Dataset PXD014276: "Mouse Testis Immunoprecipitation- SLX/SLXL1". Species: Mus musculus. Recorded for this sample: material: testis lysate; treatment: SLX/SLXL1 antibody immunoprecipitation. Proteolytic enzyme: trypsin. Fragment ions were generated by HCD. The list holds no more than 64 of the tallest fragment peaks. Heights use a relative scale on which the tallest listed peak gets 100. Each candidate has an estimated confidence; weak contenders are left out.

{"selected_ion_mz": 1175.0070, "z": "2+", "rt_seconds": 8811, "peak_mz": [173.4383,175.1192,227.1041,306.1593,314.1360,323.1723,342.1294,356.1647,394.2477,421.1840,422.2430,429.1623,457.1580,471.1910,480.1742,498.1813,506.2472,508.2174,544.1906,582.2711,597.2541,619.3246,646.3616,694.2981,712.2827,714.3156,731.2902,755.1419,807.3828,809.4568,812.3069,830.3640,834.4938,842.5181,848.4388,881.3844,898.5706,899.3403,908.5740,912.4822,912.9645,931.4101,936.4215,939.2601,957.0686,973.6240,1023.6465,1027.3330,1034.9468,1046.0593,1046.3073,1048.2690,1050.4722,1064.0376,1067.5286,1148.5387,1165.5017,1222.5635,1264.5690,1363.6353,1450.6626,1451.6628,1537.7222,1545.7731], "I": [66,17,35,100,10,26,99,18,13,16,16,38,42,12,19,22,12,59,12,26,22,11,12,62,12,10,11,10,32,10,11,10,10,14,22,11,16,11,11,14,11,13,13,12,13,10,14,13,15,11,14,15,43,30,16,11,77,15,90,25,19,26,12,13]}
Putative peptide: C(+39.99)VIDPEDSSVVDNELWSDMR
ID confidence: fair
Other contenders: none in contention
Observed mass: 2347.999 Da
Interpreted peaks: 175.1192: y1; 227.1041: internal PE; 306.1593: y2; 342.1294: internal DPE; 356.1647: b3; 421.1840: y3; 429.1623: internal PEDS; 457.1580: internal DPED; 471.1910: b4; 508.2174: y4; 694.2981: y5; 807.3828: y6; 812.3069: b7; 899.3403: b8; 931.4101: y16-17^2+; 936.4215: y7; 1050.4722: y8; 1165.5017: y9; 1264.5690: y10; 1363.6353: y11; 1450.6626: y12; 1451.6628: y12 iso1